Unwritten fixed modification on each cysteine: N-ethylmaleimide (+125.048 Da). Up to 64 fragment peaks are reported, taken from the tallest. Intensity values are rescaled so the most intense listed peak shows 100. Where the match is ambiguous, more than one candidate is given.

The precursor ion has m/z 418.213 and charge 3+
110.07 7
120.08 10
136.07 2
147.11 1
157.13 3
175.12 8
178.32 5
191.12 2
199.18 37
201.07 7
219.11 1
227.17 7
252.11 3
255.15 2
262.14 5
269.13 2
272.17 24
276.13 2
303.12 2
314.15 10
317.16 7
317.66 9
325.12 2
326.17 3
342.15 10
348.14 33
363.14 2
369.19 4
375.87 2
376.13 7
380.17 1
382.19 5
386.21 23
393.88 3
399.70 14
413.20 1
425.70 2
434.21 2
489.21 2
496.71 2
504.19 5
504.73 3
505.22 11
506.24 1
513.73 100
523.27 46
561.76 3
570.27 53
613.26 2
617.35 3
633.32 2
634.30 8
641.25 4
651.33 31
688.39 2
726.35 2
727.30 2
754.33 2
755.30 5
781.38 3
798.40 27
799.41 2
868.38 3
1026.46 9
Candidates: {"LLCFQHNPR": 0.99}
Molecular formula: C56H85N17O14S; Calculated monoisotopic mass: 1251.6183 Da; Matched intensity: 87%; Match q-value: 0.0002; Precursor neutral mass: 1251.617 Da; Stretches of unproven order: none
Fragment matches:
ion	m/z
y1	175.12
y2	272.17
y3	386.21
y4	523.27
y4++	262.14
y5	651.33
y5++	326.17
y6	798.40
y6++	399.70
y7	1026.46
y7++	513.73
y8++	570.27
b2	227.17
b6++	434.21
y2-NH3	255.15
y3-NH3	369.19
y4-NH3	506.24
y5-NH3	634.30
y5-NH3++	317.66
y6-NH3	781.38
y7-NH3++	505.22
y8-NH3++	561.76
b6-NH3++	425.70
a2	199.18
int. HN	252.11
int. FQ	276.13
int. LC-CO	314.15
int. LC	342.15
int. CF-CO	348.14
int. CF	376.13
int. QHN	380.17
int. LCF	489.21
int. CFQ	504.19
int. CFQH	641.25
Imm-H	110.07
Imm-F	120.08

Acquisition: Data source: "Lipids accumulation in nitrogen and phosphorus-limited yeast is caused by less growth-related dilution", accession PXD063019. The study's record names Yarrowia lipolytica and Rhodotorula toruloides. Cryomilled cells lysed in SDS, reduced, NEM-alkylated, methanol-chloroform precipitated, UPS2 spiked, LysC/trypsin digested, medium-pH reverse-phase fractionated into 24 fractions; label-free DDA on nLC-1200 with Orbitrap Fusion Lumos, 90-min gradient. Recorded for this sample: strain: IFO0880; material: cells; method: label-free data-dependent acquisition, Orbitrap Fusion Lumos. Digestion protease: trypsin. The spectra were recorded with HCD fragmentation.